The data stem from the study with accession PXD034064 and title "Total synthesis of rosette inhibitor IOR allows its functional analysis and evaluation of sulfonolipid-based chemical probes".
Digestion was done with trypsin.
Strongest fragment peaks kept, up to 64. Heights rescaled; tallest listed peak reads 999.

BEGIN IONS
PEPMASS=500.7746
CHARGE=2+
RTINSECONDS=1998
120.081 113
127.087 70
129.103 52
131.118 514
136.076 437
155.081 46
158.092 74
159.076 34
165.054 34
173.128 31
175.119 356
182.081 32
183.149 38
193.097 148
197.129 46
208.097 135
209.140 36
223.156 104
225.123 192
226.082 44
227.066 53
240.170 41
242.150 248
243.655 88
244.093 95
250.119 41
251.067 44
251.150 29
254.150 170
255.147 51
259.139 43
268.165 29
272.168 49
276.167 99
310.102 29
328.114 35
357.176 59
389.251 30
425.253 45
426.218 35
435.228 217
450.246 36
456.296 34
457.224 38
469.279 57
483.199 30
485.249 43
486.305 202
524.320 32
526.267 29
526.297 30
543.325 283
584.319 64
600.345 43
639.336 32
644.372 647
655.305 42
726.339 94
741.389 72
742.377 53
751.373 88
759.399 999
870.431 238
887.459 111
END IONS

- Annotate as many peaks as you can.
  y1 +R at 175.119 | y2 +T at 276.167 | y3 +L at 389.251 | y4 +P at 486.305 | y4^2 at 243.655 | y5 +G at 543.325 | y5^2 at 272.168 | y6 +T at 644.372 | y7 +D at 759.399 | y8 +Q at 887.459 | b2 +LQ at 242.150 | b3 +D at 357.176 | y1-NH3 at 158.092 | y2-NH3 at 259.139 | y4-NH3 at 469.279 | y5-NH3 at 526.297 | y7-H2O at 741.389 | y7-NH3 at 742.377 | y8-NH3 at 870.431 | y8-H2O^2 at 435.228 | b2-NH3 at 225.123 | int. GP-CO at 127.087 | int. GP at 155.081 | int. TG at 159.076 | int. QD at 244.093 | int. GPL at 268.165

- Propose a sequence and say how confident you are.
  LQDTGPLTR
Estimated confidence: 99%

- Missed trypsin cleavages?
  None present.

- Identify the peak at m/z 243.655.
  Assignment for m/z 243.655: y4^2, i.e. the last 4 residues (PLTR), charge 2+.

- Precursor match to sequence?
  The deviation from the calculated m/z of 500.7747 is -0.3 ppm.

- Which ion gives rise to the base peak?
  m/z 759.399 = y7; the last 7 residues (DTGPLTR), charge 1+.